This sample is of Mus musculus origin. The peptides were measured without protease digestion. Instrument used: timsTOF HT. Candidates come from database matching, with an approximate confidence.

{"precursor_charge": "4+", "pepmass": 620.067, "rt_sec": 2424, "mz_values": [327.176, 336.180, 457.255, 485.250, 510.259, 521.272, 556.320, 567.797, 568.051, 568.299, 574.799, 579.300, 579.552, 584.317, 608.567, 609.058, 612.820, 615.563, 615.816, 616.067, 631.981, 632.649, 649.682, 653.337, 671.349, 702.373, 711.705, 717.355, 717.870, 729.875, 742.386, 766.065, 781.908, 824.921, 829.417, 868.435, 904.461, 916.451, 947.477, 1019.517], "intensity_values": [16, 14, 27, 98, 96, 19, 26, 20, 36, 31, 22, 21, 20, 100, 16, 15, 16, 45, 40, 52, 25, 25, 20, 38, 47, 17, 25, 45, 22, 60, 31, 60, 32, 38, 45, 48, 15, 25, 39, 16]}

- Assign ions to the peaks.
  327.176: b3; 336.180: b7^2; 457.255: a5; 485.250: b5; 510.259: y7^2; 521.272: y11^3; 556.320: a6; 579.300: y13^3; 584.317: b6; 615.563: precursor-H2O^4; 615.816: b12^2; 631.981: y15^3; 649.682: b18^3; 653.337: b7-H2O; 671.349: b7; 711.705: b19^3; 717.355: y10^2; 729.875: b14^2; 742.386: b8; 766.065: b20^3; 824.921: y12^2; 829.417: b9; 868.435: y13^2; 916.451: b10; 947.477: y15^2; 1019.517: y7

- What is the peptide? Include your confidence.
  (ac)-AGRSAVSASSKWLDGFRKWYY
Estimated probability: 0.99